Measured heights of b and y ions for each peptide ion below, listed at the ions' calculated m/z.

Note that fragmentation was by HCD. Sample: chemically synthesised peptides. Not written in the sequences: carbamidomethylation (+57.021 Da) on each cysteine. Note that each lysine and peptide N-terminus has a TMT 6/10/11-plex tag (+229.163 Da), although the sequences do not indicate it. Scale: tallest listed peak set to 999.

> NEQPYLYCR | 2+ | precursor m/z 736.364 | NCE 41
175.119 420 y1+
335.150 140 y2+
344.213 390 b1+
473.256 579 b2+
498.213 130 y3+
601.314 999 b3+
611.297 90 y4+
698.367 140 b4+
774.360 70 y5+
861.430 340 b5+
871.413 310 y6+
974.514 90 b6+
999.472 140 y7+
1128.514 60 y8+
1137.578 20 b7+

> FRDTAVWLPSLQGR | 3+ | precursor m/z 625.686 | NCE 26
175.119 40 y1+
324.687 130 b3++
329.188 310 y6++
360.199 10 y3+
375.211 30 b4++
385.730 50 y7++
410.729 20 b5++
460.264 130 b6++
473.283 20 y4+
553.303 360 b7++
560.315 50 y5+
609.845 999 b8++
657.368 859 y6+
658.372 230 b9++
701.888 40 b10++
749.414 20 b4+
770.452 90 y7+
822.459 30 b12++
850.970 30 b13++
919.520 60 b6+
956.531 60 y8+
1055.600 20 y9+
1105.599 70 b7+
1126.637 10 y10+
1218.683 70 b8+
1227.684 40 y11+

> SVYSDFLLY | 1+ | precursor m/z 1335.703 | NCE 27
317.202 40 b1+
416.271 120 b2+
579.334 160 b3+
666.366 110 b4+
781.393 629 b5+
928.461 529 b6+
1041.545 999 b7+
1154.630 919 b8+

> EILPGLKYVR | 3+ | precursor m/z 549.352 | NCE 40
175.119 999 y1+
274.187 70 y2+
359.213 809 b1+
397.758 20 y4++
437.251 90 y3+
454.300 30 y5++
472.297 949 b2+
482.811 30 y6++
531.337 649 y7++
585.381 849 b3+
587.879 230 y8++
605.402 679 b7++
644.421 180 y9++
682.434 20 b4+
686.934 260 b8++
736.468 170 b9++
739.455 220 b5+
794.509 40 y4+
852.539 90 b6+
964.614 80 y6+
1061.667 679 y7+
1174.751 100 y8+
1287.835 40 y9+

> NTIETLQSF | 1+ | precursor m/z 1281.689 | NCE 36
166.086 20 y1+
344.213 390 b1+
445.261 849 b2+
558.345 440 b3+
687.387 999 b4+
788.435 659 b5+
901.519 180 b6+
1029.578 100 b7+
1116.610 20 b8+

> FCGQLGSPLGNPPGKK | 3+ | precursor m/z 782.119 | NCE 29
492.834 999 y5++
683.435 285 y9++
887.608 143 y4+
979.487 428 b7+
1360.688 285 b11+

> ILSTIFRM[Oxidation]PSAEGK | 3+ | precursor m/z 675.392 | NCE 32
343.254 847 b1+
376.276 114 y1+
409.234 291 y6++
433.297 582 y2+
456.338 367 b2+
482.752 51 y7++
530.839 721 b7++
543.370 139 b3+
562.340 266 y3+
604.357 303 b8++
633.377 329 y4+
644.418 303 b4+
690.879 51 y10++
696.400 38 b10++
720.409 152 y5+
731.918 51 b11++
741.403 63 y11++
757.502 493 b5+
784.919 278 y12++
796.439 177 b12++
817.462 999 y6+
841.461 544 y13++
964.497 126 y7+
1060.672 38 b7+
1648.893 38 b13+

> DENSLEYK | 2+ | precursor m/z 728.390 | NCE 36
345.197 450 b1+
376.276 390 y1+
474.240 290 b2+
539.339 599 y2+
588.283 320 b3+
668.382 360 y3+
675.315 450 b4+
781.466 200 y4+
788.399 360 b5+
868.498 260 y5+
917.441 999 b6+
982.541 210 y6+
1080.505 260 b7+
1111.583 240 y7+

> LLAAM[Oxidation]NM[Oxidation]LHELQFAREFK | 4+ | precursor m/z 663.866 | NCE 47
343.254 599 b1+
376.276 350 y1+
404.748 40 y4++
440.266 70 y5++
456.338 609 b2+
511.951 70 y10+++
513.800 60 y6++
523.344 260 y2+
527.375 959 b3+
577.830 150 y7++
598.413 999 b4+
634.372 420 y8++
652.387 170 y3+
698.893 430 y9++
745.448 150 b5+
749.902 20 b11++
767.422 260 y10++
823.964 70 y11++
859.491 60 b6+
879.525 60 y5+
1154.652 30 y7+

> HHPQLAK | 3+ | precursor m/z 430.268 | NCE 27
252.648 70 b2++
301.174 50 b3++
344.731 60 y4++
365.203 290 b4++
367.229 240 b1+
376.276 110 y1+
393.258 999 y5++
421.745 100 b5++
447.313 320 y2+
461.787 60 y6++
504.288 739 b2+
560.397 470 y3+
688.456 60 y4+
785.508 50 y5+